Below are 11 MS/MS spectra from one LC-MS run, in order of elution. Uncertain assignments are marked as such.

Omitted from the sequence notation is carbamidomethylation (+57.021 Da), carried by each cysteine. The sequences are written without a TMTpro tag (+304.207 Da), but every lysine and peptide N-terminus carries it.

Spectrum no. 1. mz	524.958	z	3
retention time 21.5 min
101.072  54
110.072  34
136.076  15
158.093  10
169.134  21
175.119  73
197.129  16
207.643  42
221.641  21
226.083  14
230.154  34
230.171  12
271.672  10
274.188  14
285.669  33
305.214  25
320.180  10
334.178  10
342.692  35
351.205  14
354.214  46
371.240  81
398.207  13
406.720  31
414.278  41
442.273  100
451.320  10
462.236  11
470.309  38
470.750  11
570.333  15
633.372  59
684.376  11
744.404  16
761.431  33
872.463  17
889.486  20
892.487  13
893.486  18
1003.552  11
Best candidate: HQNQQYVPVR
ID confidence: near certain, 99%
Runners-up: none
Marked peaks: 442.273 -> b1 | 371.240 -> y3 | 175.119 -> y1 | 633.372 -> y5 | 101.072 -> immonium Q | 354.214 -> y3-NH3 | 414.278 -> a1 | 470.309 -> y4 | 342.692 -> b3^2 | 110.072 -> immonium H | 285.669 -> b2^2 | 761.431 -> y6 | 406.720 -> b4^2 | 305.214 -> intact tag | 169.134 -> int. VP-CO | 221.641 -> b1^2 | 889.486 -> y7 | 872.463 -> y7-NH3 | 197.129 -> int. VP | 744.404 -> y6-NH3 | 136.076 -> immonium Y | 570.333 -> b2 | 274.188 -> y2 | 398.207 -> b4-NH3^2 | 470.750 -> b5^2 | 462.236 -> b5-NH3^2 | 684.376 -> b3 | 158.093 -> y1-NH3 | 334.178 -> b3-NH3^2

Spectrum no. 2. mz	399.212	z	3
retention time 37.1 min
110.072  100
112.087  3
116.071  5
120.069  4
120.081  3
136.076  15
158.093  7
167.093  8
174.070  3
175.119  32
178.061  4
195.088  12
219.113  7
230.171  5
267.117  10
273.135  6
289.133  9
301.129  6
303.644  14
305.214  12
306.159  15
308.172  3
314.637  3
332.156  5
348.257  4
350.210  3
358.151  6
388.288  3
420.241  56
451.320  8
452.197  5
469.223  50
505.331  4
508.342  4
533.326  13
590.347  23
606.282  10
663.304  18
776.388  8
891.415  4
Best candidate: DLGHYMR
ID confidence: near certain, 99%
Runners-up: none
Marked peaks: 110.072 -> immonium H | 420.241 -> b1 | 469.223 -> y3 | 175.119 -> y1 | 590.347 -> b3 | 663.304 -> y5 | 306.159 -> y2 | 136.076 -> immonium Y | 303.644 -> y4^2 | 533.326 -> b2 | 195.088 -> int. GH | 305.214 -> intact tag | 606.282 -> y4 | 289.133 -> y2-NH3 | 776.388 -> y6 | 167.093 -> int. GH-CO | 158.093 -> y1-NH3 | 301.129 -> int. HY | 358.151 -> int. GHY | 273.135 -> int. HY-CO | 332.156 -> y5^2 | 452.197 -> y3-NH3 | 505.331 -> a2 | 112.087 -> immonium R-NH3 | 308.172 -> int. LGH

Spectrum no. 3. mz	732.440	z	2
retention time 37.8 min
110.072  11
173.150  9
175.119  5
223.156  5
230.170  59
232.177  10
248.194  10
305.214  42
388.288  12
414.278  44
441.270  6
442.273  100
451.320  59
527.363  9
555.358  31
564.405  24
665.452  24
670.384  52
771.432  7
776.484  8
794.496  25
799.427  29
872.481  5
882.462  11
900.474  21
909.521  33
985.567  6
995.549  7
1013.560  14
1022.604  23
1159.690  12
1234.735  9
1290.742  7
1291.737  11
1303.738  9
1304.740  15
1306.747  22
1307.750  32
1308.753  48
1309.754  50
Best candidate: HIDETLK
ID confidence: near certain, 99%
Runners-up: none
Marked peaks: 442.273 -> b1 | 451.320 -> y1 | 670.384 -> b3 | 414.278 -> a1 | 305.214 -> intact tag | 909.521 -> y5 | 555.358 -> b2 | 799.427 -> b4 | 794.496 -> y4 | 564.405 -> y2 | 665.452 -> y3 | 1022.604 -> y6 | 900.474 -> b5 | 1013.560 -> b6 | 110.072 -> immonium H | 882.462 -> b5-H2O | 527.363 -> a2 | 776.484 -> y4-H2O | 771.432 -> a4 | 995.549 -> b6-H2O | 985.567 -> a6 | 872.481 -> a5

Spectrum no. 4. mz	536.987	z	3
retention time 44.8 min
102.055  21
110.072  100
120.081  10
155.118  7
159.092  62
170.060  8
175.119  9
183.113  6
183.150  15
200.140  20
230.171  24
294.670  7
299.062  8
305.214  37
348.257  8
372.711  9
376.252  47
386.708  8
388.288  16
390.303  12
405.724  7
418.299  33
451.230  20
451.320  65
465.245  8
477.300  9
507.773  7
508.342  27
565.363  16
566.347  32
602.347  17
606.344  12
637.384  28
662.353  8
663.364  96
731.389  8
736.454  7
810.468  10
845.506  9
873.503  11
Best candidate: ATEGPIVADK
ID confidence: near certain, 99%
Runners-up: none
Marked peaks: 663.364 -> b4 | 451.320 -> y1 | 376.252 -> b1 | 305.214 -> intact tag | 566.347 -> y2 | 637.384 -> y3 | 102.055 -> immonium E | 606.344 -> b3 | 873.503 -> b6 | 845.506 -> a6 | 477.300 -> b2 | 348.257 -> a1 | 736.454 -> y4

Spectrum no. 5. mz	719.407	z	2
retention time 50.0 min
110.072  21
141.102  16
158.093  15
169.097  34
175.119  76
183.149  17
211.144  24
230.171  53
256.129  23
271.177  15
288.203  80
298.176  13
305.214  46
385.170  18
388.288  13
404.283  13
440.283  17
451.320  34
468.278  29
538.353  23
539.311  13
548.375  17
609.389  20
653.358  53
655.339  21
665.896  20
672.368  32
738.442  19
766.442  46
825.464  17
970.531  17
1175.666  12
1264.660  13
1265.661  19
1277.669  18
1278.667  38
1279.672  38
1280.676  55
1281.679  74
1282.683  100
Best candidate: YANLPASEIR
ID confidence: near certain, 99%
Runners-up: none
Marked peaks: 288.203 -> y2 | 175.119 -> y1 | 653.358 -> b3 | 305.214 -> intact tag | 766.442 -> b4 | 672.368 -> y6 | 468.278 -> b1 | 256.129 -> int. PAS | 655.339 -> y6-NH3 | 738.442 -> a4 | 385.170 -> int. PASE | 970.531 -> y9 | 440.283 -> a1 | 158.093 -> y1-NH3 | 271.177 -> y2-NH3 | 539.311 -> b2

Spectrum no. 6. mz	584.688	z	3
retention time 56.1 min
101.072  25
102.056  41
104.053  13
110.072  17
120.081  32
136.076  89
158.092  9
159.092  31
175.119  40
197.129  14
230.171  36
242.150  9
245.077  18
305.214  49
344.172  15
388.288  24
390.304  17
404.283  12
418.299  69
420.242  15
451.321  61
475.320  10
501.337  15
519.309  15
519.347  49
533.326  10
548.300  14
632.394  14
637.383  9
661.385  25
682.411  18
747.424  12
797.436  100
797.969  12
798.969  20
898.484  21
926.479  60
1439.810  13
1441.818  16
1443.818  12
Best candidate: NELIELEKR
ID confidence: very likely, 90%
Runners-up: none
Marked peaks: 305.214 -> intact tag | 102.056 -> immonium E | 175.119 -> y1 | 661.385 -> b3 | 548.300 -> b2 | 158.092 -> y1-NH3

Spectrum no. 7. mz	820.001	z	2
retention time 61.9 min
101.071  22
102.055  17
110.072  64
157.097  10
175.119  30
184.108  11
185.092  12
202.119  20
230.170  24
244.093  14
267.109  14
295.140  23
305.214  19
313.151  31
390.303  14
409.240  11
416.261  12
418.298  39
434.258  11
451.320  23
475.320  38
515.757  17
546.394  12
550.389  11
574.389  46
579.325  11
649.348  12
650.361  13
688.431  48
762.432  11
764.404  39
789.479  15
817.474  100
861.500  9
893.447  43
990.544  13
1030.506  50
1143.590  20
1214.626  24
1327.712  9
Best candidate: EGASIVEVVK
ID confidence: very likely, 90%
Runners-up: none
Marked peaks: 451.320 -> y1 | 305.214 -> intact tag | 102.055 -> immonium E | 990.544 -> b7 | 649.348 -> b4 | 434.258 -> b1 | 762.432 -> b5 | 550.389 -> y2 | 861.500 -> b6
Likely also present: IGVNEPSQLAIHENAYGLAR (3+, m/z 819.45): 175.119 -> y1 | 416.261 -> y4 | 475.320 -> b2 | 574.389 -> b3 | 579.325 -> y5 | 650.361 -> y6 | 688.431 -> b4 | 764.404 -> y7 | 817.474 -> b5 | 893.447 -> y8 | 1030.506 -> y9 | 1143.590 -> y10 | 1214.626 -> y11 | 1327.712 -> y12

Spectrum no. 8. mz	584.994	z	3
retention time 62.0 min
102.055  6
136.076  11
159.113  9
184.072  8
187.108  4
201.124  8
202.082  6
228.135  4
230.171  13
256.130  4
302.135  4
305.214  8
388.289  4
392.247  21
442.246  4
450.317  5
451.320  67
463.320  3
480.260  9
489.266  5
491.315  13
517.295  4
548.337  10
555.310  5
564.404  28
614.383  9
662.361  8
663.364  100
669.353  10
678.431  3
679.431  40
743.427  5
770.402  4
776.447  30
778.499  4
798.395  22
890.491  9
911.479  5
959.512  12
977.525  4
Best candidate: SYNELVEYK
ID confidence: near certain, 99%
Runners-up: none
Marked peaks: 451.320 -> y1 | 798.395 -> b4 | 392.247 -> b1 | 136.076 -> immonium Y | 669.353 -> b3 | 614.383 -> y2 | 305.214 -> intact tag | 102.055 -> immonium E | 555.310 -> b2 | 911.479 -> b5 | 743.427 -> y3 | 770.402 -> a4
Likely also present: SVGDLNSVDLK (3+, m/z 585.68): 491.315 -> b2 | 548.337 -> b3 | 564.404 -> y2 | 663.364 -> b4 | 679.431 -> y3 | 776.447 -> b5 | 778.499 -> y4 | 890.491 -> b6 | 977.525 -> b7

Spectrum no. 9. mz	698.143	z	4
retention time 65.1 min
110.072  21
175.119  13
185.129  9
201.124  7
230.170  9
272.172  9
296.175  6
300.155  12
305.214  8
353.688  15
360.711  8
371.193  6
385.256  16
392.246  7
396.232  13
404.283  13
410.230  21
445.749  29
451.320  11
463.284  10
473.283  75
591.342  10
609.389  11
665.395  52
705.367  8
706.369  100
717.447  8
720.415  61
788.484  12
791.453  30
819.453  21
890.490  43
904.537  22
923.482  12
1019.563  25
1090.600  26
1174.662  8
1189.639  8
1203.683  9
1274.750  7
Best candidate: YESENTHLKDELLSAK
ID confidence: toss-up, 60%
Runners-up: KPFSLCESTRVRTSFLPR (long shot, 5%); another sequence or form (long shot, 35%)
More than one sequence is compatible with the scan.
Marked peaks for the first candidate: 110.072 -> immonium H | 609.389 -> y3 | 451.320 -> y1 | 305.214 -> intact tag
Likely also present: SAQDIALADLAPTHPIR (3+, m/z 698.39): 175.119 -> y1 | 385.256 -> y3 | 463.284 -> b2 | 591.342 -> b3 | 706.369 -> b4 | 720.415 -> y6 | 791.453 -> y7 | 819.453 -> b5 | 890.490 -> b6 | 904.537 -> y8 | 1019.563 -> y9 | 1090.600 -> y10 | 1189.639 -> b9 | 1203.683 -> y11

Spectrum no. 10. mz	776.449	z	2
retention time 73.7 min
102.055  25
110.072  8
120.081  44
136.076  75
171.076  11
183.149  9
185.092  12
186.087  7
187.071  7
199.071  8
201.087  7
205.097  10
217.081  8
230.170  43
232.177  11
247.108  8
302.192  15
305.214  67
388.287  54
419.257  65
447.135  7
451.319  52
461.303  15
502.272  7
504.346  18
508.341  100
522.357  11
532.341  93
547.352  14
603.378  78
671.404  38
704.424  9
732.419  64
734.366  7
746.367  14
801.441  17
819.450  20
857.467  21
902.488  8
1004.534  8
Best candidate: YYDILEK
ID confidence: toss-up, 45%
Runners-up: another sequence or form (toss-up, 55%)
Marked peaks: 136.076 -> immonium Y | 305.214 -> intact tag | 451.319 -> y1 | 102.055 -> immonium E | 746.367 -> b3

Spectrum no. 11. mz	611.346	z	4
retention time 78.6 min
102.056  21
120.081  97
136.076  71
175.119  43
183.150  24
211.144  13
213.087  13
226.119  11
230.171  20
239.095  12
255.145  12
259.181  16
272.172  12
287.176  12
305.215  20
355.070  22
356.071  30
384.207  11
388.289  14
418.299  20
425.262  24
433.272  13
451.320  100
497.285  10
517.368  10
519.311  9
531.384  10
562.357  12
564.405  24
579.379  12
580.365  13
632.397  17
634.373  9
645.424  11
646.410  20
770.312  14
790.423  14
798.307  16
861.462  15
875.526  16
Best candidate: QLEDALTGM[Oxidation]DLVIIPAGIPR
ID confidence: very likely, 90%
Runners-up: none
Marked peaks: 175.119 -> y1 | 102.056 -> immonium E | 305.215 -> intact tag | 861.462 -> b5 | 790.423 -> b4 | 433.272 -> b1 | 272.172 -> y2 | 255.145 -> y2-NH3

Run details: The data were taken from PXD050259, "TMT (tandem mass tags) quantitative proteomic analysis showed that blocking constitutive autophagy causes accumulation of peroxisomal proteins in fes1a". Organism: Arabidopsis thaliana. Sample conditions: material: seedlings; medium: MS solid medium. The proteins had been digested by trypsin. Peptides were fragmented with HCD and the spectra were recorded on Q Exactive HF.